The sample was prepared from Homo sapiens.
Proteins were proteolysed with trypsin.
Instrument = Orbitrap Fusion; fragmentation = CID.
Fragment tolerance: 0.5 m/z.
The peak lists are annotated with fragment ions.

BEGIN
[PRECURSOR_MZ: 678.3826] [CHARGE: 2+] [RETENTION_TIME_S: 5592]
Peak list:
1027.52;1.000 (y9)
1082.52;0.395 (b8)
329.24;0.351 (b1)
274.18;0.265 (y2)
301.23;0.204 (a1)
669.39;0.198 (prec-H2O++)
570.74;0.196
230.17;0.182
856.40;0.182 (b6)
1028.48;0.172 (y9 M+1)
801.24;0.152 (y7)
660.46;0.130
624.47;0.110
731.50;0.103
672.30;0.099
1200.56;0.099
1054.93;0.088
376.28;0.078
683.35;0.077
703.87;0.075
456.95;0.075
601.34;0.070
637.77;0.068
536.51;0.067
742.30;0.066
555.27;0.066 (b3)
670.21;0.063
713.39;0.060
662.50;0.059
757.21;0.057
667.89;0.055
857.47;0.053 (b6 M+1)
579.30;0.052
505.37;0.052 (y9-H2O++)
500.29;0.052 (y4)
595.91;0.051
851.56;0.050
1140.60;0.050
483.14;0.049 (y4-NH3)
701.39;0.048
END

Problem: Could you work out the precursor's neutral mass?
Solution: 1354.751 Da, obtained as 2 × (m/z − 1.00728).

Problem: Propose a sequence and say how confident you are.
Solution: [TMT6plex]-VPEMAVPEVR
Confidence: 99%

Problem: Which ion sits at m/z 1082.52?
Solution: m/z 1082.52 is identified as b8, representing the first 8 residues (VPEMAVPE), charge 1+.